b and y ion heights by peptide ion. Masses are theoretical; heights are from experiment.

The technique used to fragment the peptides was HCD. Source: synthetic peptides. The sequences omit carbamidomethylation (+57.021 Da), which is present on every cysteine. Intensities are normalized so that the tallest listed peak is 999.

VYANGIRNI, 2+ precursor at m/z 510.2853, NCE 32
132.102 30 y1
246.145 10 y2
263.139 230 b2
334.176 30 b3
402.246 60 y3
515.330 30 y4
572.352 180 y5
686.394 360 y6
757.432 999 y7
888.469 20 b8
920.495 240 y8

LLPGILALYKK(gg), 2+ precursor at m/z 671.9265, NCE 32
227.175 170 b2
261.156 140 y1
381.250 160 b4
389.251 210 y2
552.314 270 y3
558.842 999 y9++
615.384 50 y10++
665.398 290 y4
736.435 589 y5
849.519 490 y6
962.603 100 y7
1019.625 210 y8
1116.678 460 y9

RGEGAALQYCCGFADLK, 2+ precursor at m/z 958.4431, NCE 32
147.113 589 y1
260.197 999 y2
343.172 130 b3
375.224 310 y3
392.209 60 b8++
446.261 230 y4
471.231 90 b5
473.741 100 b9++
542.268 210 b6
553.756 40 b10++
593.329 50 y5
650.351 120 y6
655.352 390 b7
783.411 599 b8
810.381 130 y7
828.848 30 b15++
946.474 360 b9
1106.505 230 b10
1133.475 80 y9
1261.534 40 y10
1266.535 70 b11
1323.557 190 b12
1445.655 50 y12
1470.625 110 b13
1541.662 110 b14
1656.689 729 b15
1769.773 60 b16

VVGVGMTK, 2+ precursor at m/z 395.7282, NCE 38
147.113 989 y1
199.144 200 b2
248.160 999 y2
256.166 70 b3
379.201 150 y3
436.222 559 y4
535.291 120 y5
592.312 500 y6
691.381 160 y7

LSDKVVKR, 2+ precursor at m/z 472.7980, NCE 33
175.119 440 y1
201.123 190 b2
303.214 80 y2
315.227 300 y5++
316.150 40 b3
372.740 290 y6++
402.282 350 y3
416.256 999 y7++
444.245 40 b4
501.351 599 y4
543.314 130 b5
629.446 320 y5
642.382 70 b6
744.473 480 y6
831.505 390 y7